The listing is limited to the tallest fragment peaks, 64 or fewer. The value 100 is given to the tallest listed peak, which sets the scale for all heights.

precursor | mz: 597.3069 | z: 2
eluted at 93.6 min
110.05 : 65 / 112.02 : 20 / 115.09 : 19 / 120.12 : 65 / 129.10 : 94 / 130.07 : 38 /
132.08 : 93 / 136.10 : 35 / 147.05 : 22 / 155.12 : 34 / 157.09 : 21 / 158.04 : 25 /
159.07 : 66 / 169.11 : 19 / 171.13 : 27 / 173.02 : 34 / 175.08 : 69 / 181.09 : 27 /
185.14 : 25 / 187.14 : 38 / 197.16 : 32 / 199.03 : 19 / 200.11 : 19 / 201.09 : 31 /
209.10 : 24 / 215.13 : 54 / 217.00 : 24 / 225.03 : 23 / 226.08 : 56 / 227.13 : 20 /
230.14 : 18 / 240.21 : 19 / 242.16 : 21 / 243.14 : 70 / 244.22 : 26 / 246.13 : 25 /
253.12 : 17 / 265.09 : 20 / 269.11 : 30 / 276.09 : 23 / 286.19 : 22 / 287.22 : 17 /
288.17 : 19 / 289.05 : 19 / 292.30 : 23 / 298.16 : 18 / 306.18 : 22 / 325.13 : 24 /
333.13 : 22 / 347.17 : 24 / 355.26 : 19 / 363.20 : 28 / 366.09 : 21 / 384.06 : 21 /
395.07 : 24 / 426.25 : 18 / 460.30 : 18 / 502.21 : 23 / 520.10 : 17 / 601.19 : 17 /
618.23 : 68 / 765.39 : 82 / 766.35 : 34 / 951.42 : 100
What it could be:
- NQWFGTITAR | 99%
Chemical formula: C54H80N16O15
Error: +0.3 ppm
Matched intensity: 38%
Bonds covered: 7 of 9
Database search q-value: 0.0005
Species: Escherichia coli
Observed mass: 1192.599 Da
Explained peaks:
m/z 120.12: imm(F)
m/z 157.09: y1-H2O+
m/z 158.04: y1-NH3+
m/z 159.07: imm(W)
m/z 175.08: y1+
m/z 215.13: a2+
m/z 225.03: b2-H2O+
m/z 226.08: b2-NH3+
m/z 243.14: b2+
m/z 246.13: y2+
m/z 347.17: y3+
m/z 460.30: y4+
m/z 618.23: y6+
m/z 765.39: y7+
m/z 766.35: y7+ isotope
m/z 951.42: y8+

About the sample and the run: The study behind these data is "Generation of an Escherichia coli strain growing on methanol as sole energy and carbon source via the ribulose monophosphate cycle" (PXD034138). Source species: Escherichia coli. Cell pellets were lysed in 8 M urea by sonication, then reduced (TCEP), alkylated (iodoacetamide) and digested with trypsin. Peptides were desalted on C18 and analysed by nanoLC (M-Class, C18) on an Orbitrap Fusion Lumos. The sample: material: cells. The protease used was trypsin. Spectra from Orbitrap Fusion Lumos. Fragment tolerance: 0.5 m/z.